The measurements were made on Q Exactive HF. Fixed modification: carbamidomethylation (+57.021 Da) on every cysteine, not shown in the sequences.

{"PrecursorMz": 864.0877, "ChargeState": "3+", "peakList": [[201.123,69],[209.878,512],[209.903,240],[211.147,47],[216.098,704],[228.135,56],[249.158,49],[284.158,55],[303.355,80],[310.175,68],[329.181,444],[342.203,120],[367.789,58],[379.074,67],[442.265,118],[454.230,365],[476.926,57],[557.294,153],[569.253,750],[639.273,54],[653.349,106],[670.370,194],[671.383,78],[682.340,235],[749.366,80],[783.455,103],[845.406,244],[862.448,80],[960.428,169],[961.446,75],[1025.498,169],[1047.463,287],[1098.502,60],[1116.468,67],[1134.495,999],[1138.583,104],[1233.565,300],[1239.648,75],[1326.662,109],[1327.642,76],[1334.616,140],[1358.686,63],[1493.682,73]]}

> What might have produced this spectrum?
TNILDILNNSGTTVSSDYLN(+0.98)GSYK, 99%

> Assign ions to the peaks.
1134.495 -> y10, 569.253 -> y5, 216.098 -> b2, 329.181 -> b3, 454.230 -> y4, 1233.565 -> y11, 1047.463 -> y9, 845.406 -> y7, 682.340 -> y6, 670.370 -> b6, 960.428 -> y8, 557.294 -> b5, 1334.616 -> y12, 342.203 -> internal-ILD, 442.265 -> b4, 653.349 -> b6-NH3, 1138.583 -> b11-NH3, 783.455 -> b7, 671.383 -> b6 13C, 961.446 -> y8 13C, 201.123 -> internal-TV, 310.175 -> y2, 228.135 -> internal-NI